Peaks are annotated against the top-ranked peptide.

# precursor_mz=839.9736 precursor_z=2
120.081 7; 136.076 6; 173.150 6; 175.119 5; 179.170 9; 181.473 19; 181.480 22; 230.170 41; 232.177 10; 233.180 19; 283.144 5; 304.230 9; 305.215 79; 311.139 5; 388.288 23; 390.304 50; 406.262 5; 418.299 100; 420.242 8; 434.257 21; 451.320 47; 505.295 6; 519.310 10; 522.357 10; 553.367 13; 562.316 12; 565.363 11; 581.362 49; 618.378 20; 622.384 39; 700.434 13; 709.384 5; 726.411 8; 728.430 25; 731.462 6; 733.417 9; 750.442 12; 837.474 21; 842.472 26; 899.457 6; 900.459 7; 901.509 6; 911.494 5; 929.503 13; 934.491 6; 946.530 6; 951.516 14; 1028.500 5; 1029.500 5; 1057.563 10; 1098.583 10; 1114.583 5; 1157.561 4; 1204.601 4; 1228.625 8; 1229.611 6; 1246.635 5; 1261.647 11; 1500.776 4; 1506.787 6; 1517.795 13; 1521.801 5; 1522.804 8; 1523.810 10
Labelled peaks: y1 +K[TMTpro] (451.320), y2 +N (565.363), y3 +G (622.384), y4 +Q (750.442), y5 +S (837.474), y6 +N (951.516), y7 +F (1098.583), y8 +Y (1261.647), b1 +[TMTpro]-L (418.299), b2 +Y (581.362), b3 +F (728.430), b4 +N (842.472), b5 +S (929.503), b6 +Q (1057.563), b7 +G (1114.583), b8 +N (1228.625), y4-NH3 (733.417), y6-NH3 (934.491), b5-H2O (911.494), a1 (390.304), a2 (553.367), a3 (700.434), a5 (901.509), internal YF-CO (283.144), internal YF (311.139), immonium F (120.081), immonium Y (136.076), whole tag (305.215)
Call: [TMTpro]-LYFNSQGNK[TMTpro]
Estimated probability: 99%
Next best: none close
Modifications: a TMTpro tag on the N-terminus and a TMTpro tag on K9
Monoisotopic mass: 1677.9336 Da
Precursor error: -0.5 ppm
Cleavages seen: 8 of 8
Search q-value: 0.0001
Measured neutral mass: 1677.933 Da

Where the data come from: Organisms in this study: Homo sapiens and Mus musculus. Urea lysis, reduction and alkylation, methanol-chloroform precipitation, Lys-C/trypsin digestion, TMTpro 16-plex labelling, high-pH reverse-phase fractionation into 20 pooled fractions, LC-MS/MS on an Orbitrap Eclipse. Sample conditions: run type: fraction series; material: hippocampus; tmt channels: wild type and Crbn knockout mice (4 each); fraction: 7. The digest was prepared with trypsin. Instrument used: Orbitrap Eclipse. Fragmentation used: HCD.